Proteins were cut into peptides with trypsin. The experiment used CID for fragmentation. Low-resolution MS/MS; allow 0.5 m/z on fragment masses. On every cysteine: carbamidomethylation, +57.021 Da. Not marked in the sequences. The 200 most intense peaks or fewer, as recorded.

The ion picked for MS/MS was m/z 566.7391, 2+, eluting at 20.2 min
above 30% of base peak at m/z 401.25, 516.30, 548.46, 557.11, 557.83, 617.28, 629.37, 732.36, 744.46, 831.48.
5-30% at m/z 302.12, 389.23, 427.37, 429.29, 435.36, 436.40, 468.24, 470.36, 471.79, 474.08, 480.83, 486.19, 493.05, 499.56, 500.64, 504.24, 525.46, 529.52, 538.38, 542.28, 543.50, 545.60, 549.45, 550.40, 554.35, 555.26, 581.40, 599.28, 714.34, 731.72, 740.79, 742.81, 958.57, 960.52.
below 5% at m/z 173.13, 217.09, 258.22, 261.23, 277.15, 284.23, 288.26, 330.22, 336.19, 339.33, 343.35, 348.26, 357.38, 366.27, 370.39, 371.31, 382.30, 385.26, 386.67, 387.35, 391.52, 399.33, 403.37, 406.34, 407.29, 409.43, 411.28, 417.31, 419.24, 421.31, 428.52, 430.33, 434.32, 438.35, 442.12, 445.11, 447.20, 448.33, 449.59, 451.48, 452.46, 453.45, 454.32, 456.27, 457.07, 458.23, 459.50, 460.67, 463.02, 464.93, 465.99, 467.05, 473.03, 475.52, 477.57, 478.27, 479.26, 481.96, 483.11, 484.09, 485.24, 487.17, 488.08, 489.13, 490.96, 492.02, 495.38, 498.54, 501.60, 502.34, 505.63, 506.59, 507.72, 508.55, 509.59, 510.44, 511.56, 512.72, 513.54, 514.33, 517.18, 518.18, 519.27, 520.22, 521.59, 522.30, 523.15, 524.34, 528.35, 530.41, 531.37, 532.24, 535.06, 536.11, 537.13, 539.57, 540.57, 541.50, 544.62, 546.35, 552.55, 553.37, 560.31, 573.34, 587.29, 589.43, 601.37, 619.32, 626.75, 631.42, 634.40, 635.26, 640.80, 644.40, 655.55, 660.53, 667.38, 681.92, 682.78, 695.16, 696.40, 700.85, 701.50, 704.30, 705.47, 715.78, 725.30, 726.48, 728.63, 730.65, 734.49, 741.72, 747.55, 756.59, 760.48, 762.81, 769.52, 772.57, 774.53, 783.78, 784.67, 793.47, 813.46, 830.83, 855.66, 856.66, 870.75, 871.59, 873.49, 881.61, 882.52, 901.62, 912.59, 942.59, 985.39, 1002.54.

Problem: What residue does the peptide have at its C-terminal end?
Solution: The residue is arginine (R).

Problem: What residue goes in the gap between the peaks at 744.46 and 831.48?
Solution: The distance between the peaks is 87.02, which fits the residue mass of serine (S), 87.03.

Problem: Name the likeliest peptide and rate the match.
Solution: GDESDLDPER
Posterior probability: 99%
Alternatives: none

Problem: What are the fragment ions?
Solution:
173.13	b2
302.12	b3
389.23	b4
401.25	y3
480.83	y8^2+
486.19	b5-18
487.17	b5-18 M+1
504.24	b5
516.30	y4
517.18	y4 M+1
557.83	p-18^2+
599.28	b6-18
617.28	b6
629.37	y5
714.34	b7-18
732.36	b7
744.46	y6
813.46	y7-18
831.48	y7
960.52	y8

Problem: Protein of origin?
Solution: Uncharacterized protein YlaL (ylaL, O07636), residues 45 to 54.

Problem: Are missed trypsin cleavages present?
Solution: Missed cleavages: none.